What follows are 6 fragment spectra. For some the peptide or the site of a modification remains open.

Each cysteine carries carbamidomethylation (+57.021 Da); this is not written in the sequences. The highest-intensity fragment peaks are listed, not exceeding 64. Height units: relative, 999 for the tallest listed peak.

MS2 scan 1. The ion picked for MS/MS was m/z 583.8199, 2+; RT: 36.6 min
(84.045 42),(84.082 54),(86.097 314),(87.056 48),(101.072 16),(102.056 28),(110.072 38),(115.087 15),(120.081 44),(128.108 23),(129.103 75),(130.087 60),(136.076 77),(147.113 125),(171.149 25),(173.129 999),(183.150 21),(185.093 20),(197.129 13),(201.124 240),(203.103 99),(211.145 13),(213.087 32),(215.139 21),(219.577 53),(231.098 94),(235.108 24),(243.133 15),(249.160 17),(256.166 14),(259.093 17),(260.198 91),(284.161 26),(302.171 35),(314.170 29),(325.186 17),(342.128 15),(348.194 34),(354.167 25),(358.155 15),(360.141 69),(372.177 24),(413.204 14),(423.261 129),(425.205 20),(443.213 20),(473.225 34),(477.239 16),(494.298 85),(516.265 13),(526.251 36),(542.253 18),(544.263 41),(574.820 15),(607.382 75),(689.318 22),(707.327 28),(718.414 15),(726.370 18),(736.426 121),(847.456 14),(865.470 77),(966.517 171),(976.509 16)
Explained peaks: 147.113 = y1 +K | 260.198 = y2 +L | 423.261 = y3 +Y | 494.298 = y4 +A | 607.382 = y5 +L | 736.426 = y6 +E | 865.470 = y7 +E | 966.517 = y8 +T | 201.124 = b2 +SL | 302.171 = b3 +T | 129.103 = y1-H2O | 130.087 = y1-NH3 | 718.414 = y6-H2O | 847.456 = y7-H2O | 284.161 = b3-H2O | 413.204 = b4-H2O | 542.253 = b5-H2O | 726.370 = b7-H2O | 173.129 = a2 | 574.820 = prec-H2O^2 | 197.129 = int LT-H2O | 203.103 = int TE-CO | 213.087 = int TE-H2O | 215.139 = int LT | 231.098 = int TE | 235.108 = int AY | 243.133 = int EL | 259.093 = int EE | 314.170 = int ELA | 342.128 = int TEE-H2O | 348.194 = int LAY | 354.167 = int EEL-H2O | 360.141 = int TEE | 372.177 = int EEL | 443.213 = int EELA | 473.225 = int LTEE | 477.239 = int ELAY | 84.045 = imm(E-H2O) | 84.082 = imm(K-NH3) | 86.097 = imm(L/I) | 102.056 = imm(E) | 136.076 = imm(Y)
Top candidate: SLTEELAYLK
P(correct): 0.99
Also possible: nothing close
Calculated monoisotopic mass: 1165.6231 Da
Backbone bonds with an ion: 8 of 9
Peptide ends: one end was not made by the enzyme

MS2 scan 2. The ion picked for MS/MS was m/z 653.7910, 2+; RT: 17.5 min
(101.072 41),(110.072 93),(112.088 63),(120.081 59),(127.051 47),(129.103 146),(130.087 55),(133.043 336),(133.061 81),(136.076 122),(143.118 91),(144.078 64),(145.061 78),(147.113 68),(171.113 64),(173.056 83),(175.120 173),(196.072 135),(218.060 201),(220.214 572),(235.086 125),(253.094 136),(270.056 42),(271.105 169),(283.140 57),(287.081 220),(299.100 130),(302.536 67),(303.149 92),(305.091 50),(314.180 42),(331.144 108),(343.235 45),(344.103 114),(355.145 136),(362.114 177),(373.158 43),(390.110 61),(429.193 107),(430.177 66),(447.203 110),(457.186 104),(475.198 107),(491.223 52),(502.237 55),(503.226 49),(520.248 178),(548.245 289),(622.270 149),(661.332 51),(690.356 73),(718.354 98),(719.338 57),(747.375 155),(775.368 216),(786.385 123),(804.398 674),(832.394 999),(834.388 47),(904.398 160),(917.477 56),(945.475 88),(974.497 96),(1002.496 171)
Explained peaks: 175.120 = y1 +R | 491.223 = y5 | 548.245 = y6 +G | 661.332 = y7 +I | 718.354 = y8 +G | 775.368 = y9 +G | 832.394 = y10 +G | 945.475 = y11 +I | 1002.496 = y12 +G | 145.061 = b2 +GS | 305.091 = b3 +C | 362.114 = b4 +G | 475.198 = b5 +I | 127.051 = b2-H2O | 287.081 = b3-H2O | 344.103 = b4-H2O | 457.186 = b5-H2O | 447.203 = a5 | 331.144 = int CGI | 112.088 = imm(R-NH3) | 133.043 = imm(C(cam))
Top candidate: GSCGIGGGIGGGS(fo)SR
P(correct): 0.45
Also possible: GSCGIGGGIGGGSS(fo)R 0.45; other 0.10

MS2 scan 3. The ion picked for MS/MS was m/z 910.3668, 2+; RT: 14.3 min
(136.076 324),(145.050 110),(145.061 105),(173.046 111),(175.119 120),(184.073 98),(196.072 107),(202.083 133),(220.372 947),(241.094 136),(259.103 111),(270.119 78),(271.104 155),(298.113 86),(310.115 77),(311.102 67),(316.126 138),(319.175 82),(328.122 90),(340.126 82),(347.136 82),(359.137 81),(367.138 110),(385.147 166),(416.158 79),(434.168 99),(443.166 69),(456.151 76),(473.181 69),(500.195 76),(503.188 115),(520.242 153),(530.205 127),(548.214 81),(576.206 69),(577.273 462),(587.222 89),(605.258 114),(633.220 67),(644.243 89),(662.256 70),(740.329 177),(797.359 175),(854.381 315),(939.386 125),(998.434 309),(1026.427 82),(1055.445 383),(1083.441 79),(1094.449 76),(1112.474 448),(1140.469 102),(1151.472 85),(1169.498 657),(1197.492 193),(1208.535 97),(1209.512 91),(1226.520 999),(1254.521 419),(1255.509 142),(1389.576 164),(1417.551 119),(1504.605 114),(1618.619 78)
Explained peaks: 175.119 = y1 +R | 319.175 = y3 +GS | 520.242 = y6 +GGS | 577.273 = y7 +G | 740.329 = y8 +Y | 797.359 = y9 +G | 854.381 = y10 +G | 998.434 = y12 +SG | 1055.445 = y13 +G | 1112.474 = y14 +G | 1169.498 = y15 +G | 1226.520 = y16 +G | 1389.576 = y17 +Y | 1504.605 = y18 +S(fo) | 1618.619 = y20 +GG | 202.083 = b3 +GGS | 259.103 = b4 +G | 316.126 = b5 +G | 1094.449 = y14-H2O | 1151.472 = y15-H2O | 1209.512 = y16-NH3 | 605.258 = y16-NH3^2 | 184.073 = b3-H2O | 241.094 = b4-H2O | 298.113 = b5-H2O | 576.206 = b7-H2O | 633.220 = b8-H2O | 145.061 = int GS | 136.076 = imm(Y)
Top candidate: GGSGGS(fo)YGGGGSGGGYGGGSGSR
P(correct): 0.75
Also possible: GGSGGSYGGGGS(fo)GGGYGGGSGSR 0.05; other 0.20

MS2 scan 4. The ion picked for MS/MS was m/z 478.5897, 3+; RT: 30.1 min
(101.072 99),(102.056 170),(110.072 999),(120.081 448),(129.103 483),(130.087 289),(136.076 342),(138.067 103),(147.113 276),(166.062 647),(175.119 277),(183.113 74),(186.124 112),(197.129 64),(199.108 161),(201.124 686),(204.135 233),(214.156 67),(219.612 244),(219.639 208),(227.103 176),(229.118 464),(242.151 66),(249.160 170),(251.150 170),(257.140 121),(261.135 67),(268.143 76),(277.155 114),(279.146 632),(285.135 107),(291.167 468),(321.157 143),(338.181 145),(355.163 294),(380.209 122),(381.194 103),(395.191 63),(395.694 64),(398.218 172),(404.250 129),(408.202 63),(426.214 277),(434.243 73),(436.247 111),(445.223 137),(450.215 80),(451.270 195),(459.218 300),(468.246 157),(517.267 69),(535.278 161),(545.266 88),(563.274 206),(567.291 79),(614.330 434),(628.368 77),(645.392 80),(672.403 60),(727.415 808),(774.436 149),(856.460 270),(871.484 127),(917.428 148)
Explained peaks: 147.113 = y1 +K | 204.135 = y2 +G | 291.167 = y3 +S | 404.250 = y4 +I | 645.392 = y6 +QL | 774.436 = y7 +E | 871.484 = y8 +P | 436.247 = y8^2 | 166.062 = b1 +(fo)-H | 279.146 = b2 +L | 426.214 = b3 +F | 563.274 = b4 +H | 395.191 = b6^2 +PE | 917.428 = b7 +Q | 459.218 = b7^2 | 129.103 = y1-H2O | 130.087 = y1-NH3 | 186.124 = y2-H2O | 628.368 = y6-NH3 | 261.135 = b2-H2O | 408.202 = b3-H2O | 545.266 = b4-H2O | 450.215 = b7-H2O^2 | 138.067 = a1 | 251.150 = a2 | 398.218 = a3 | 535.278 = a4 | 183.113 = int IS-H2O | 199.108 = int PE-CO | 201.124 = int IS | 214.156 = int QL-CO | 227.103 = int PE | 242.151 = int QL | 257.140 = int FH-CO | 285.135 = int FH | 355.163 = int PEQ | 468.246 = int PEQL | 101.072 = imm(Q) | 102.056 = imm(E) | 110.072 = imm(H) | 120.081 = imm(F) | 395.694 = b6^2 M+1
Top candidate: (fo)-HLFHPEQLISGK
P(correct): 0.85
Also possible: other 0.15
Calculated monoisotopic mass: 1432.7463 Da
Backbone bonds with an ion: 11 of 11

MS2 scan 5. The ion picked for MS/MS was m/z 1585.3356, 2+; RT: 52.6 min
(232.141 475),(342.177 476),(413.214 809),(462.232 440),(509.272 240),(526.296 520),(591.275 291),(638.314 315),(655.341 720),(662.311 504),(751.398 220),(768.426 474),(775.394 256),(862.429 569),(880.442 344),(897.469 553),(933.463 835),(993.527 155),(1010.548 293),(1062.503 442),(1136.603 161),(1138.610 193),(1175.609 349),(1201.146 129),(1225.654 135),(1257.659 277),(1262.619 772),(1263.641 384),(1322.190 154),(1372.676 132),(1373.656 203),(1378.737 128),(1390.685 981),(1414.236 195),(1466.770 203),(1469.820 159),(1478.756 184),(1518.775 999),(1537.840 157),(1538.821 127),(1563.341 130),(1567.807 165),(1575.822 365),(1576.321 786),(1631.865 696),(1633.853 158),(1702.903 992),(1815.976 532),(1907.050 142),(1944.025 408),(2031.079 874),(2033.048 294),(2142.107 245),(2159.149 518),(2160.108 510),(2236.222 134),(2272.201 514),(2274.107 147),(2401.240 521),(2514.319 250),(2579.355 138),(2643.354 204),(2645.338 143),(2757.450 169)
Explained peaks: 232.141 = y2 +GR | 462.232 = y4 +TE | 591.275 = y5 +E | 662.311 = y6 +A | 775.394 = y7 +L | 862.429 = y8 +S | 933.463 = y9 +A | 1062.503 = y10 +E | 1175.609 = y11 +L | 1262.619 = y12 +S | 1390.685 = y13 +Q | 1518.775 = y14 +K | 1631.865 = y15 +L | 1702.903 = y16 +A | 1815.976 = y17 +L | 1944.025 = y18 +Q | 2031.079 = y19 +S | 2159.149 = y20 +Q | 2272.201 = y21 +L | 1136.603 = y21^2 | 2401.240 = y22 +E | 1201.146 = y22^2 | 2514.319 = y23 +I | 1257.659 = y23^2 | 2643.354 = y24 +E | 1322.190 = y24^2 | 1378.737 = y25^2 +L | 1414.236 = y26^2 +A | 342.177 = b3 +NVQ | 413.214 = b4 +A | 526.296 = b5 +L | 655.341 = b6 +E | 768.426 = b7 +I | 897.469 = b8 +E | 1010.548 = b9 +L | 1138.610 = b10 +Q | 1225.654 = b11 +S | 1466.770 = b13 +QL | 1537.840 = b14 +A | 1907.050 = b17 +LKQ | 2236.222 = b20 +SLE | 1372.676 = y13-H2O | 1373.656 = y13-NH3 | 2142.107 = y20-NH3 | 509.272 = b5-NH3 | 638.314 = b6-NH3 | 751.398 = b7-NH3 | 880.442 = b8-NH3 | 993.527 = b9-NH3 | 1633.853 = b15-NH3 | 1575.822 = prec-H2O^2 | 1576.321 = prec-NH3^2
Top candidate: NVQALEIELQSQLALKQSLEASLAETEGR as its M+1 isotope
P(correct): 0.90
Also possible: nothing close
Calculated monoisotopic mass: 3167.6674 Da
Backbone bonds with an ion: 24 of 28

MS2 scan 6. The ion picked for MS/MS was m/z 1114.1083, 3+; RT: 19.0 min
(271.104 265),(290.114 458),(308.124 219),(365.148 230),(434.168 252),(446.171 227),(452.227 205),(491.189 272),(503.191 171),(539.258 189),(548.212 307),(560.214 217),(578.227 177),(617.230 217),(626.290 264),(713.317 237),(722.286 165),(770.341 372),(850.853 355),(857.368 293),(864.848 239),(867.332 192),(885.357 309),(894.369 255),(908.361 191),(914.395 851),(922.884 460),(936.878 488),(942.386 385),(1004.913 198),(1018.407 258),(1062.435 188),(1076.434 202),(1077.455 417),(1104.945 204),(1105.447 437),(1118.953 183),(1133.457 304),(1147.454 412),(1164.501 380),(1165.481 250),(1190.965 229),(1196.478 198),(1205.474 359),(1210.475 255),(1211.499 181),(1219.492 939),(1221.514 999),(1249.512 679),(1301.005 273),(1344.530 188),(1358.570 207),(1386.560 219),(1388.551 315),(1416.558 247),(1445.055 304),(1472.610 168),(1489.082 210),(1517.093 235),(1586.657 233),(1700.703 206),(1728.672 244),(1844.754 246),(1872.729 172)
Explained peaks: 452.227 = y4 | 539.258 = y5 +S | 626.290 = y6 +S | 713.317 = y7 +S | 770.341 = y8 +G | 857.368 = y9 +S | 914.395 = y10 +G | 1077.455 = y11 +Y | 1164.501 = y12 +S | 1221.514 = y13 +G | 1358.570 = y14 +H | 1472.610 = y16 +GG | 1586.657 = y18 +GG | 1700.703 = y20 +GG | 850.853 = y20^2 | 894.369 = y21^2 +S | 1844.754 = y22 +G | 922.884 = y22^2 | 1076.434 = y25^2 +GSY | 1104.945 = y26^2 +G | 1133.457 = y27^2 +G | 1190.965 = y28^2 +S(fo) | 1219.492 = y29^2 +G | 1301.005 = y30^2 +Y | 1344.530 = y31^2 +S | 1416.558 = y33^2 +GS | 1517.093 = y36^2 +GSG | 308.124 = b3 +GSY | 365.148 = b4 +G | 1445.055 = b35^2 | 1147.454 = y12-NH3 | 885.357 = y21-H2O^2 | 1210.475 = y29-H2O^2 | 290.114 = b3-H2O | 434.168 = b5-H2O | 491.189 = b6-H2O | 548.212 = b7-H2O | 1105.447 = y26^2 M+1
Top candidate: GSYGSGGSSYGS(fo)GGGSYGSGGGGGGHGSYGSGSSSGGYR
P(correct): 0.45
Also possible: GSYGSGGSSYGSGGGSYGS(fo)GGGGGGHGSYGSGSSSGGYR 0.30; GSYGSGGSSYGSGGGS(fo)YGSGGGGGGHGSYGSGSSSGGYR 0.05; other 0.20

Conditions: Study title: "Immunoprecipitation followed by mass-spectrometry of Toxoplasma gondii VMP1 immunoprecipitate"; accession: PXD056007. organism=Toxoplasma gondii RH. The proteins were cleaved with trypsin. Which instrument and fragmentation? Q Exactive HF and HCD.